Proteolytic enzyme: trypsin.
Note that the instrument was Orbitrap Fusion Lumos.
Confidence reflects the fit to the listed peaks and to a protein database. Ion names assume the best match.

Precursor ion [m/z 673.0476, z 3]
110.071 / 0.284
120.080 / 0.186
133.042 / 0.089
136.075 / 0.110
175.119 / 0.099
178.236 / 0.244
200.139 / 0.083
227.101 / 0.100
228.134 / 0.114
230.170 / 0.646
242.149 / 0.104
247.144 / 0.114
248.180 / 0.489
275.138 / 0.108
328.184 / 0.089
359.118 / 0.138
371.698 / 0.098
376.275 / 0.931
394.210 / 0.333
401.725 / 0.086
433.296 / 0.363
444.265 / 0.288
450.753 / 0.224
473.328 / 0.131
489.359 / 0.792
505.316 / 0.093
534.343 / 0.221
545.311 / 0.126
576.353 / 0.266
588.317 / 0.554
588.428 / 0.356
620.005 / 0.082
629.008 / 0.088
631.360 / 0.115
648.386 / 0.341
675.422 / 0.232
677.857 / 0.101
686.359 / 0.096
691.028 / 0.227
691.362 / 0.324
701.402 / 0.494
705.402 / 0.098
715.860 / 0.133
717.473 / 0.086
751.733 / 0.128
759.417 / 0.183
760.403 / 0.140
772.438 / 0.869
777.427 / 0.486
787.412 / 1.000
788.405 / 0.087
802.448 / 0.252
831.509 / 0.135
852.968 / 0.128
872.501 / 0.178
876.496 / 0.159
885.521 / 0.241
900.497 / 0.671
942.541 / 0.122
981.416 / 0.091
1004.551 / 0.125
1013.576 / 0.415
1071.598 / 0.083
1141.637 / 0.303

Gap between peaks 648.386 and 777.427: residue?
Between the peaks lies a gap of 129.041, matching glutamate (E), for which the residue mass is 129.043.

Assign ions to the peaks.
{"b_5": 787.412, "y_1": 376.275, "b_6": 900.497, "intact tag": 230.170, "y_5": 777.427, "b_7": 1013.576, "y_2": 433.296, "y_4": 648.386, "b_8": 1141.637, "b_2": 444.265, "y_3": 534.343, "y_5-H2O": 759.417, "a_6": 872.501, "y_6": 876.496, "y_5-NH3": 760.403, "b_3": 545.311, "y_7": 1004.551, "y_4-NH3": 631.360}

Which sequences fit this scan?
(tmt)-VN(deam)TQNLLQVENTGK(tmt)
Estimated confidence: confident

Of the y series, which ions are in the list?
y1, y2, y3, y4, y5, y6 and y7.

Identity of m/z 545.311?
Peak m/z 545.311 -> b_3: the first 3 residues (VNT), charge 1+.

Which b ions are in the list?
b2, b3, b5, b6, b7 and b8.